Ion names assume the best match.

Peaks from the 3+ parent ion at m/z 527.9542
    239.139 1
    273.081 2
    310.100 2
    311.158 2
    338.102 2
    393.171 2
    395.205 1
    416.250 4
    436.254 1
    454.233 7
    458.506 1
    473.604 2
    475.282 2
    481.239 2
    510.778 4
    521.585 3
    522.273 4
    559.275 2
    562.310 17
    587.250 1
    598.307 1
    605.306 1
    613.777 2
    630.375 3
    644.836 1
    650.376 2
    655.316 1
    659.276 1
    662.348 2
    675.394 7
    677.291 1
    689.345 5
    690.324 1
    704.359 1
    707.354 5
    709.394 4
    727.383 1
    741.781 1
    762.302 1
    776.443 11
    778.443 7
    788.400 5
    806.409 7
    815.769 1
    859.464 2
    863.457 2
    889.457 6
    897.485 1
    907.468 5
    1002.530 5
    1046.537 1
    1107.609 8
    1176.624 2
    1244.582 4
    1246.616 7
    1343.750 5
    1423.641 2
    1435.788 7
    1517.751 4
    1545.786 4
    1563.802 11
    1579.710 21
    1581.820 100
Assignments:
  475.28 y4
  562.31 y5 +S
  675.39 y6 +I
  776.44 y7 +T
  1343.75 y12
  395.21 b3 +THR
  707.35 b6 +QPS
  806.41 b7 +V
  907.47 b8 +T
  454.23 b8²⁺
  510.78 b9²⁺ +I
  1435.79 b13
  689.35 b6-H2O
  690.32 b6-NH3
  788.40 b7-H2O
  889.46 b8-H2O
  1002.53 b9-H2O
  1176.62 b11-H2O
  709.39 b13-H2O²⁺
  522.27 precursor-NH3³⁺
  416.25 ISSK internal
Ranked matches:
#1 THRQPSVTISSKIQ (firm, 99%)
PTMs: none
Precursor mass error: -14.3 ppm
Cleavages seen: 8 of 13
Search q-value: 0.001
Source protein: Neurofilament medium polypeptide (Nefm, P12839)
Location: 424-437
Taxon: Rattus norvegicus
Precursor neutral mass: 1580.841 Da
Residues whose order the peaks leave open: T1-H2, Q4-S6, S11-I13

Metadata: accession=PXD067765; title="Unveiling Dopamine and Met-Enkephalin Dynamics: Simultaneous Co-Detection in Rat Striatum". Sample species: Rattus norvegicus. Recorded for this sample: material: striatal slice releasate; extract: C18 microbead capture. The experiment did not involve protease digestion of the sample. Run on timsTOF Pro 2.